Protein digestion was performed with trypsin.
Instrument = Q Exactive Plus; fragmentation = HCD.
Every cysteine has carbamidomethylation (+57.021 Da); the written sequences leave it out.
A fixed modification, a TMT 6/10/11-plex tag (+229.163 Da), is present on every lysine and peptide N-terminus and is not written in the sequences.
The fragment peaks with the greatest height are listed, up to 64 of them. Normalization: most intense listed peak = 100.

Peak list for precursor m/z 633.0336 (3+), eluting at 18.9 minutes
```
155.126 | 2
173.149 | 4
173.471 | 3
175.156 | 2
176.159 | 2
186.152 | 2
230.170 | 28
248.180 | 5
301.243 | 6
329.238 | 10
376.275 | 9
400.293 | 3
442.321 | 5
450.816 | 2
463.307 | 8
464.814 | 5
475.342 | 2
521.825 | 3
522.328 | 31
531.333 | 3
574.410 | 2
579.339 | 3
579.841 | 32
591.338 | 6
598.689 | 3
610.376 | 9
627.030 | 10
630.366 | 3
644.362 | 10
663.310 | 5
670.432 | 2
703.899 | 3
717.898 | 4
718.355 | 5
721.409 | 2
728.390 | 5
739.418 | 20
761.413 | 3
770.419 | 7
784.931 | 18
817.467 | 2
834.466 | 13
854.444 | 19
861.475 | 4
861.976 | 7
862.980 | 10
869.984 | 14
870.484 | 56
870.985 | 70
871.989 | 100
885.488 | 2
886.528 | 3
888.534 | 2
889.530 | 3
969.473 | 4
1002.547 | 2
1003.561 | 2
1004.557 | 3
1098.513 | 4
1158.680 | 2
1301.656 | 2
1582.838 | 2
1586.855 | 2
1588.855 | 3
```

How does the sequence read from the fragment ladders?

Neutral mass 1896.079 Da (precursor m/z 633.0336, 3+).

y ladder from the C-terminus, baseline water + proton = 19.018:
y1 376.275: +357.257 = K(+229.16)
y2 463.307: +87.032 = S
y3 610.376: +147.069 = F
y4 739.418: +129.042 = E
y5 854.444: +115.026 = D
y6 969.473: +115.029 = D
y7 1098.513: +129.040 = E
What is left from the last y ion to MH+: 798.57 = a gap of unknown composition

From a start of one proton (1.007), the b ions read from the N-terminal end:
b1 329.238: +328.231 = V with the terminal +229.16
b2 442.321: +113.083 = L/I
b 1158.680: +716.359 = a gap of unknown composition

Given the precursor mass, the b ion at 442.321 and the y ion at 1098.513 break bonds that are 357.26 apart: K(+229.16)

VLKEDDEFSK, calculated mass 1896.081 Da, is the peptide that was matched. The masses do not tell L from I, so that choice is not read from the ladders.

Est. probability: 99%
Assignments: cleaved tag at 230.17; a1 at 301.24; b1 at 329.24; y1 at 376.28; b3++ at 400.29; b2 at 442.32; y2 at 463.31; b4++ at 464.81; b5++ at 522.33; b6++ at 579.84; y3 at 610.38; p-H2O+++ at 627.03; b7++ at 644.36; b8++ at 717.90; y4-H2O at 721.41; y8++ at 728.39; y4 at 739.42; b9++ at 761.41; y9++ at 784.93; y5 at 854.44; y6 at 969.47; y7 at 1098.51; b6 at 1158.68